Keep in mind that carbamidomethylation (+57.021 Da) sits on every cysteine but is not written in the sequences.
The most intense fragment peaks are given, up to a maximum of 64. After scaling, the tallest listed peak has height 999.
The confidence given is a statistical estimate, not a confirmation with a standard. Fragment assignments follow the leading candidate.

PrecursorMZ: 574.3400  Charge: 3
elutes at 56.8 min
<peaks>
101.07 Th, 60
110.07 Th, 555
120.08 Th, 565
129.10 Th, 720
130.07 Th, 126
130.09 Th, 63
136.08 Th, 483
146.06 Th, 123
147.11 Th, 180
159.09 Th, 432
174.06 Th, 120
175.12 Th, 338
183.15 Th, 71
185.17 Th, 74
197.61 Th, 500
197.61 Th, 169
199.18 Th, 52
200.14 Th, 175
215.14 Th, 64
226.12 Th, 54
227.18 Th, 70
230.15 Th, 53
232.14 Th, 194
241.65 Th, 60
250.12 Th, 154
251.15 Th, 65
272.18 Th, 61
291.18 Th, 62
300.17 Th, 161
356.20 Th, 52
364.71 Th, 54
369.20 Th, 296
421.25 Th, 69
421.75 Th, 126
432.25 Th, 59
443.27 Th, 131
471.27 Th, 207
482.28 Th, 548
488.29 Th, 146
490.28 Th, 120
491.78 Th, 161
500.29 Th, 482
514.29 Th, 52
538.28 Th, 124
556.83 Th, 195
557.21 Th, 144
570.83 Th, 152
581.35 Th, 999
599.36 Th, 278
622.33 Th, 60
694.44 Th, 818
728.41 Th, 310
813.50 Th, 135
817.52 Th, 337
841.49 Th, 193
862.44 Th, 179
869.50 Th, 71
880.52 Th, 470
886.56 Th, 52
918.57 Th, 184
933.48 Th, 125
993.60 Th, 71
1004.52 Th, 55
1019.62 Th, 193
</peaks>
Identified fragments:
175.12,y1
232.14,y2
369.20,y3
482.28,y4
241.65,y4(2+)
581.35,y5
291.18,y5(2+)
694.44,y6
880.52,y7
993.60,y8
471.27,b4
599.36,b5
728.41,b6
364.71,b6(2+)
841.49,b7
421.25,b7(2+)
514.29,b8(2+)
570.83,b9(2+)
432.25,y7-NH3(2+)
443.27,a4
813.50,a7
251.15,int. IH
272.18,int. LW-CO
300.17,int. LW
110.07,H immonium
159.09,W immonium
Proposed peptides:
* RNSLKELWLVIHGR (99%)
Modified residues: none
Share of listed intensity explained: 50%
Backbone bonds with an ion: 10 of 13
Source protein: Cytochrome b5 type B (CYB5B, O43169)
Residues: 35-48
Stretches of unproven order: R1-L4

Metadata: Taxon: Homo sapiens. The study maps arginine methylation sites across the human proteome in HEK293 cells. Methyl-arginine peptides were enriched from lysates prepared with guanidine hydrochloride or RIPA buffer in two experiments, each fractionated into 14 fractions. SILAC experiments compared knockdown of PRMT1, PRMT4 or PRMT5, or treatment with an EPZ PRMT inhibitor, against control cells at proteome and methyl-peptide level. Sample details: strain: HEK293; material: cells; fraction: 14. The digest was prepared with trypsin. Spectra were acquired by HCD fragmentation.